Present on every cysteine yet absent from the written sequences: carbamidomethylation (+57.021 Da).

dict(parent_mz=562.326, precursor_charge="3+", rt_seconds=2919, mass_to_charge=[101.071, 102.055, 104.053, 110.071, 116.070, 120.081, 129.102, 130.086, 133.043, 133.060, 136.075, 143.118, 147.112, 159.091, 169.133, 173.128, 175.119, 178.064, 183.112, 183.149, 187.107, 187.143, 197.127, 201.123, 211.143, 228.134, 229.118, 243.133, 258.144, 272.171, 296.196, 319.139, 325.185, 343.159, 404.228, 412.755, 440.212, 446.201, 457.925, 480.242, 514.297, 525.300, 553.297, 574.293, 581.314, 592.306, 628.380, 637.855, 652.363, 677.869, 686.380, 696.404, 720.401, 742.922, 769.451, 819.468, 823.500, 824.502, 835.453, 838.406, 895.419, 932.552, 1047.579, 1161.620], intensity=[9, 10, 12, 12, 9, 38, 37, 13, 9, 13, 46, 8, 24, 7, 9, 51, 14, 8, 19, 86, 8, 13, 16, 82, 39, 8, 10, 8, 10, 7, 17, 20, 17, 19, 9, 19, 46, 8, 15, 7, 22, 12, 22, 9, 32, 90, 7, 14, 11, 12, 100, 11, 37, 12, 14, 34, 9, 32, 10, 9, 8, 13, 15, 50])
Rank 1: ISIPINDIVKPGYQK (confident)
PTMs: none | Monoisotopic mass: 1683.9560 Da | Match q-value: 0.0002 | Measured neutral mass: 1683.956 Da | Order not fixed by the main ion series: I1-S2, P11-Q14
Peaks accounted for: {"y12 2+": 686.38, "y5": 592.31, "internal-IP-CO": 183.15, "b2": 201.12, "a2": 173.13, "y10": 1161.62, "internal-PIND": 440.21, "immonium Y": 136.08, "internal-IP": 211.14, "y6": 720.40, "y1-H2O": 129.10, "y7": 819.47, "y10 2+": 581.31, "y1": 147.11, "internal-PINDI": 553.30, "b2-H2O": 183.11, "internal-IND": 343.16, "internal-PIN": 325.19, "b3-H2O": 296.20, "y9": 1047.58, "y12 3+": 457.93, "y11 2+": 637.86, "y8": 932.55, "y1-NH3": 130.09, "y13 2+": 742.92, "y12-NH3 2+": 677.87, "internal-PINDIV": 652.36, "y2-NH3": 258.14, "internal-DI": 229.12, "immonium Q": 101.07, "internal-IN": 228.13, "internal-PGYQ": 446.20}

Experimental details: Taxonomy: Actinia fragacea. Conditions of this sample: extract: SDT buffer protein extract, trypsin digest. Proteins were proteolysed with trypsin. The instrument was Q Exactive HF.